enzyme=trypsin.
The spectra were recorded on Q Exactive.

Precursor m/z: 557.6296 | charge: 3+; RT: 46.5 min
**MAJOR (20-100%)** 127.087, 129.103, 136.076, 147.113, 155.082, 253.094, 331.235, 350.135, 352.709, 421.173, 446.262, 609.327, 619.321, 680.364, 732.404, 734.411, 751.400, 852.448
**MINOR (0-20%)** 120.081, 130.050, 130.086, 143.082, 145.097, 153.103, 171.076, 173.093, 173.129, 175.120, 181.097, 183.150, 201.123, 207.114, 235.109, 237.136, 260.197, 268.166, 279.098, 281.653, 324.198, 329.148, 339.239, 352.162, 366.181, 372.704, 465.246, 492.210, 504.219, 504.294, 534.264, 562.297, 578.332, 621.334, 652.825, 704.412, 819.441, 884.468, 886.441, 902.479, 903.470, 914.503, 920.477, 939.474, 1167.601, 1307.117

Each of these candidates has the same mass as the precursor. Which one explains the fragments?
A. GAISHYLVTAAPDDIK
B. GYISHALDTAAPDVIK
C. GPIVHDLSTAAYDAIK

C
How many b and y ions match? 3 for A, 3 for B and 18 for C.

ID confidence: 99%
Fragment annotation:
m/z 147.113: y1
m/z 260.197: y2
m/z 331.235: y3
m/z 446.262: y4
m/z 609.327: y5
m/z 680.364: y6
m/z 751.400: y7
m/z 852.448: y8
m/z 939.474: y9
m/z 1167.601: y11
m/z 652.825: y12^2+
m/z 155.082: b2
m/z 268.166: b3
m/z 504.294: b5
m/z 619.321: b6
m/z 732.404: b7
m/z 819.441: b8
m/z 920.477: b9
m/z 129.103: y1-18
m/z 130.086: y1-17
m/z 902.479: b9-18
m/z 127.087: a2
m/z 704.412: a7
m/z 143.082: int AA
m/z 145.097: int TA-28
m/z 173.093: int TA
m/z 173.129: int LS-28
m/z 201.123: int LS
m/z 207.114: int AY-28
m/z 235.109: int AY
m/z 237.136: int VH
m/z 253.094: int HD
m/z 279.098: int YD
m/z 350.135: int AYD
m/z 352.162: int VHD
m/z 366.181: int HDL
m/z 421.173: int AAYD
m/z 465.246: int IVHD
m/z 562.297: int PIVHD
m/z 136.076: immonium Y